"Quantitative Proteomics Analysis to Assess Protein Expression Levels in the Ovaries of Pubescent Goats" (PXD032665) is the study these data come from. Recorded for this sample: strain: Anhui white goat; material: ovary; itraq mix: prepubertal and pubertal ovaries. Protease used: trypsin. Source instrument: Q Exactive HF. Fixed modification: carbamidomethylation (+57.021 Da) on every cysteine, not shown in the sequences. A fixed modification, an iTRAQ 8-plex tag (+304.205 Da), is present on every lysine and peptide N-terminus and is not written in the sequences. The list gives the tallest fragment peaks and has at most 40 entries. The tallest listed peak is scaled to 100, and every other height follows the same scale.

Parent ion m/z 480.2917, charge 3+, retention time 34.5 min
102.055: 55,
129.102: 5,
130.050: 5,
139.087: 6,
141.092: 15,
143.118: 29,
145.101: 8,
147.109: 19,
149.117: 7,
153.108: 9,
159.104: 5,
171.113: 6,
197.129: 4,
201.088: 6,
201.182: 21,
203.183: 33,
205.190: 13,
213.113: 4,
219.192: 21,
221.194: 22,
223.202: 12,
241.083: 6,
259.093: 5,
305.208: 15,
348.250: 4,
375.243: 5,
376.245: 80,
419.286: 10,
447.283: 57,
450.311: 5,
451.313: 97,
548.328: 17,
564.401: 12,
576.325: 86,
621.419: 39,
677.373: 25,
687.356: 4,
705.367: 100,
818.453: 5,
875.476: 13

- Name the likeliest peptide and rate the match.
  AAEEIGIK (very strong, 99%)

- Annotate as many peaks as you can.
  m/z 451.313: y1
m/z 564.401: y2
m/z 621.419: y3
m/z 376.245: b1
m/z 447.283: b2
m/z 576.325: b3
m/z 705.367: b4
m/z 818.453: b5
m/z 875.476: b6
m/z 687.356: b4-H2O
m/z 348.250: a1
m/z 419.286: a2
m/z 548.328: a3
m/z 677.373: a4
m/z 143.118: internal IG-CO
m/z 171.113: internal IG
m/z 201.088: internal AE
m/z 102.055: immonium E
m/z 305.208: intact tag